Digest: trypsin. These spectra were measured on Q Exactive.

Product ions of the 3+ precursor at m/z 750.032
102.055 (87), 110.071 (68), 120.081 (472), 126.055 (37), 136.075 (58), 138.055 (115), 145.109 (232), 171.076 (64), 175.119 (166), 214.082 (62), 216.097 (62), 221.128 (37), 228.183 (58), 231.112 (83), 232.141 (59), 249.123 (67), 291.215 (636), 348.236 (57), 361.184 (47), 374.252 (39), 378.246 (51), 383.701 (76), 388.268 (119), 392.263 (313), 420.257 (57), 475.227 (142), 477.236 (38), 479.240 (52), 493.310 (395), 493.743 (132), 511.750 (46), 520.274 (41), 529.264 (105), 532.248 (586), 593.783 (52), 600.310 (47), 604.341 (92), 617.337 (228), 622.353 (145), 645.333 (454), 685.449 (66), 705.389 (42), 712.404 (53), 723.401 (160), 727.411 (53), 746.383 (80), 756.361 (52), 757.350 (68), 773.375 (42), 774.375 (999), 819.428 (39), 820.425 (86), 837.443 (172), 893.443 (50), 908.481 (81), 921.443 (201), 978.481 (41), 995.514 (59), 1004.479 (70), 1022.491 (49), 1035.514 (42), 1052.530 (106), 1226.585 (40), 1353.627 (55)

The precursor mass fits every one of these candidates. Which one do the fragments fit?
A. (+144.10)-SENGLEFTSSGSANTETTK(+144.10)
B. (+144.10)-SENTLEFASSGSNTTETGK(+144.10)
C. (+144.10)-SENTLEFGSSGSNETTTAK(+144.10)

A fits best.

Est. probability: 99%
Peak assignments: imm(E) (102.055), imm(F) (120.081), cleaved tag (145.109), internal NT (216.097), internal FT-CO (221.128), internal FT-H2O (231.112), b1 (232.141), internal FT (249.123), y1 (291.215), b2 (361.184), y2-H2O (374.252), y2 (392.263), b3 (475.227), y3 (493.310), b4 (532.248), y4-H2O (604.341), a5 (617.337), y4 (622.353), b5 (645.333), y5-H2O (705.389), y5 (723.401), a6 (746.383), b6-H2O (756.361), b6-NH3 (757.350), b6 (774.375), y6-H2O (819.428), y6 (837.443), a7 (893.443), y7 (908.481), b7 (921.443), y8-NH3 (978.481), y8 (995.514), b8-H2O (1004.479), b8 (1022.491), y9-NH3 (1035.514), y9 (1052.530)